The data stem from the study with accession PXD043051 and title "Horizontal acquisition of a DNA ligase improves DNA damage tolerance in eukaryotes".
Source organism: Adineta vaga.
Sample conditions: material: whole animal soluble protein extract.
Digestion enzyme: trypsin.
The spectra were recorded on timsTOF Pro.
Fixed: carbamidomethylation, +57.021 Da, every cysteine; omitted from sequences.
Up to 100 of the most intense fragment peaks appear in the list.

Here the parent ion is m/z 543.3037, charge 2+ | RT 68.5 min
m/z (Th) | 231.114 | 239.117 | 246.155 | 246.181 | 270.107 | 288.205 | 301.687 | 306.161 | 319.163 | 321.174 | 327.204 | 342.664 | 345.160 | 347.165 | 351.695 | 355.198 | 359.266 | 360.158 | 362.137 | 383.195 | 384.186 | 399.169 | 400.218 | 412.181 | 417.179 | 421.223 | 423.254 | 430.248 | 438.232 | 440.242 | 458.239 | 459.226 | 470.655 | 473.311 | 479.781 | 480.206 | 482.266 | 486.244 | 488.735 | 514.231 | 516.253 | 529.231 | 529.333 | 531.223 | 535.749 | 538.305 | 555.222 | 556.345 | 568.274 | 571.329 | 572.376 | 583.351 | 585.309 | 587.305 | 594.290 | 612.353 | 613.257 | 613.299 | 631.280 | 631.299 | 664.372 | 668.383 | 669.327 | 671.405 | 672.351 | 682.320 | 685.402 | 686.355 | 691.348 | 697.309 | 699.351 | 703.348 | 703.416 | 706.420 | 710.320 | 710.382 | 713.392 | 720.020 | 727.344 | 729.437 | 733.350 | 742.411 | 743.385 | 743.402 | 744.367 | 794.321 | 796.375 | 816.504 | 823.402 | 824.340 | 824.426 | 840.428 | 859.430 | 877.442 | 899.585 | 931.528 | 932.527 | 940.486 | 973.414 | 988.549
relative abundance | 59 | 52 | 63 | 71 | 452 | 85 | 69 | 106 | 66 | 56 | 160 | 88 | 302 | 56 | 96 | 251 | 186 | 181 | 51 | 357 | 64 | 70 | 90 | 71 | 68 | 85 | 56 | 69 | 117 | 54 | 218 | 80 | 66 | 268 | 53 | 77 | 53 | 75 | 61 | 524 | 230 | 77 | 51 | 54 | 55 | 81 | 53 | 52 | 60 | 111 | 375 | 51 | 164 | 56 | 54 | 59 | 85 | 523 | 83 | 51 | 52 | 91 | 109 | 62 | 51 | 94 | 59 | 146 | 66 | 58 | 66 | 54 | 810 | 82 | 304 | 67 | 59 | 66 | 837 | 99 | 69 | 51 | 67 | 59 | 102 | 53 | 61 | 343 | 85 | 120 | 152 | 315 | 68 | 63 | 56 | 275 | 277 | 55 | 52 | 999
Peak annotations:
m/z 246.181: y2 +VK
m/z 359.266: y3 +L
m/z 473.311: y4 +N
m/z 572.376: y5 +V
m/z 703.416: y6 +M
m/z 816.504: y7 +I
m/z 931.528: y8 +D
m/z 988.549: y9 +G
m/z 270.107: b3 +PGD
m/z 383.195: b4 +I
m/z 514.231: b5 +M
m/z 613.299: b6 +V
m/z 727.344: b7 +N
m/z 840.428: b8 +L
m/z 710.320: b7-NH3
m/z 823.402: b8-NH3
m/z 355.198: a4
m/z 585.309: a6
m/z 699.351: a7
m/z 231.114: MV internal
m/z 327.204: VNL internal
m/z 345.160: MVN internal
m/z 360.158: DIM internal
m/z 417.179: GDIM internal
m/z 458.239: IMVN internal
m/z 459.226: DIMV internal
m/z 932.527: y8 iso1
Proposed peptide: PGDIMVNLVK
Confidence: 99%
Other contenders: -
Modified residues: none | Elemental formula: C48H84N12O14S | Mass error: -2.0 ppm | Backbone bonds with an ion: 8 of 9 | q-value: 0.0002